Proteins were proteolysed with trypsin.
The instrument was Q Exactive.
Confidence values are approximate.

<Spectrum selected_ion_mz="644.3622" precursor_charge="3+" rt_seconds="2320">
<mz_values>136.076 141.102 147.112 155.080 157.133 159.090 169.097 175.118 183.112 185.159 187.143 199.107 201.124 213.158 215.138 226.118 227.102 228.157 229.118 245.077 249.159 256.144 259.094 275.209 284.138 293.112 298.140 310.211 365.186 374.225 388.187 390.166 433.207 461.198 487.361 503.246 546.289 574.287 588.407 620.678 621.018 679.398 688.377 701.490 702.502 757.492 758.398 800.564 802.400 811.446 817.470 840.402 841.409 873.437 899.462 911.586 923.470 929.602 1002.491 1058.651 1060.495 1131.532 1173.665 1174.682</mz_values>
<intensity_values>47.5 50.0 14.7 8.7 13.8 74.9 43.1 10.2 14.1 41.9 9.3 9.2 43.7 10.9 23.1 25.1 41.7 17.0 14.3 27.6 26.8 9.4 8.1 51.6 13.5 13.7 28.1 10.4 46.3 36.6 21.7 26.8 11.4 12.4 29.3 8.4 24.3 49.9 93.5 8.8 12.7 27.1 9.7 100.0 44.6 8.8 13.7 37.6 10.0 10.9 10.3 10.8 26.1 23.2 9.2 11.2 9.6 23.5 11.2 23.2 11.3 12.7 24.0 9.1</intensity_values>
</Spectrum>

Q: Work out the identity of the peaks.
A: 147.11: y1+, 275.21: y2+, 487.36: y4+, 588.41: y5+, 701.49: y6+, 800.56: y7+, 929.60: y8+, 1058.65: y9+, 1173.67: y10+, 679.40: y12++, 817.47: y14++, 620.68: y16+++, 169.10: b2+, 298.14: b3+, 461.20: b4+, 574.29: b5+, 758.40: b7+, 873.44: b8+, 1002.49: b9+, 1131.53: b10+, 911.59: y8-H2O+, 141.10: a2+, 433.21: a4+, 546.29: a5+, 187.14: internal-IT-CO, 199.11: internal-PE-CO, 201.12: internal-LD-CO, 213.16: internal-VI, 215.14: internal-IT, 227.10: internal-PE, 229.12: internal-LD, 245.08: internal-DE, 259.09: internal-EE, 293.11: internal-EY, 390.17: internal-PEY, 503.25: internal-PEYL, 136.08: imm Y, 621.02: y16+++ 13C

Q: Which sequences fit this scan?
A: APEYLALDEEVITLVKK
Reliability: confident